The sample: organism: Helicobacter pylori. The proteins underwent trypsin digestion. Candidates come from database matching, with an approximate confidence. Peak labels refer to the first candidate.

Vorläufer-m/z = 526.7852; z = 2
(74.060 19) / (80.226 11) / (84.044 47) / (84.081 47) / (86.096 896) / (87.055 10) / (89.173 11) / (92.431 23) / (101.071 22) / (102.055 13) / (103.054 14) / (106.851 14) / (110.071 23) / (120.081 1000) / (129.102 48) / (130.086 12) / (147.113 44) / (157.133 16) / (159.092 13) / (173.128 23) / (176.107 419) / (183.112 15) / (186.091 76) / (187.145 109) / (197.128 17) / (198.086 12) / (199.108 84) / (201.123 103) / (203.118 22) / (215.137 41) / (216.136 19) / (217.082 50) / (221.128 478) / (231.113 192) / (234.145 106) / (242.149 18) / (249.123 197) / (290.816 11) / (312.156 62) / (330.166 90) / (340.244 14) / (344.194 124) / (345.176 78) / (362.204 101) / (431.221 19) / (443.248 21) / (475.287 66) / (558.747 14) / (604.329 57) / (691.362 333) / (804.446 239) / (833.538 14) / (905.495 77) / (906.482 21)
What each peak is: 147.11 is y1+ +K; 234.15 is y2+ +S; 475.29 is y4+ +IQ; 604.33 is y5+ +E; 804.45 is y7+ +LS; 905.50 is y8+ +T; 249.12 is b2+ +FT; 362.20 is b3+ +L; 691.36 is b6+ +SEI; 129.10 is y1-H2O+; 130.09 is y1-NH3+; 216.14 is y2-H2O+; 345.18 is y3-NH3+; 231.11 is b2-H2O+; 344.19 is b3-H2O+; 221.13 is a2+; 173.13 is int LS-CO; 183.11 is int LS-H2O; 187.15 is int TL-CO; 197.13 is int TL-H2O; 201.12 is int LS; 215.14 is int TL; 217.08 is int SE; 242.15 is int IQ; 312.16 is int LSE-H2O; 330.17 is int LSE; 443.25 is int LSEI; 74.06 is immonium T; 84.04 is immonium E-H2O; 84.08 is immonium K-NH3; 86.10 is immonium L/I; 101.07 is immonium Q; 102.06 is immonium E; 120.08 is immonium F
Possible sequences: {"FTLSEIQSK": 0.99}
Modified residues: none; Precursor error: +0.8 ppm; Explained intensity: 85%; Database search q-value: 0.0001; Protein: DNA gyrase subunit A (gyrA, P48370); Protein's organism: Helicobacter pylori